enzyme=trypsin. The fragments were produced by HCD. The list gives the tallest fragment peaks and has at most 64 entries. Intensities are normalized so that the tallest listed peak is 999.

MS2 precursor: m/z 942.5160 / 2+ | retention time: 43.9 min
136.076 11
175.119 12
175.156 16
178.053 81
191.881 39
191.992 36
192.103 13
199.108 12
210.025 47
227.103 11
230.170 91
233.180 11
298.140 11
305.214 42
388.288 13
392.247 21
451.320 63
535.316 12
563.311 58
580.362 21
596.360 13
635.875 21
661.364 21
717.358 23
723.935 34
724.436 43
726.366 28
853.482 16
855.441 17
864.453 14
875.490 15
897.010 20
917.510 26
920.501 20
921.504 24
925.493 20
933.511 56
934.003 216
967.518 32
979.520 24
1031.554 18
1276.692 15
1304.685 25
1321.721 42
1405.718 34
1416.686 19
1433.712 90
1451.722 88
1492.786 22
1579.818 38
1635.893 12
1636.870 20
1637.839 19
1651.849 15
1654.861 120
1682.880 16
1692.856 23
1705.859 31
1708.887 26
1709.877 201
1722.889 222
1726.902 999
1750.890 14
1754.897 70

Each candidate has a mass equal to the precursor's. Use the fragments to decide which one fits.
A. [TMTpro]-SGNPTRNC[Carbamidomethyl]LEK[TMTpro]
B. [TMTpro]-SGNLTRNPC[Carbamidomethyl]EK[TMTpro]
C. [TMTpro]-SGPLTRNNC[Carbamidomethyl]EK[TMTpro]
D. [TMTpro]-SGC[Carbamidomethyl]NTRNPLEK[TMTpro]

Option: A; peptide: [TMTpro]-SGNPTRNC[Carbamidomethyl]LEK[TMTpro].

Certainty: 0.99
Interpreted peaks:
mz,ion
305.21,tag ion
392.25,b1
451.32,y1
535.32,a3
563.31,b3
580.36,y2
661.36,y8^2+
717.36,b10^2+
853.48,y4
917.51,b6
933.51,precursor-18^2+
934.00,precursor-17^2+
967.52,y5
1031.55,b7
1321.72,y8
1405.72,a10
1416.69,b10-17
1433.71,b10
1492.79,y10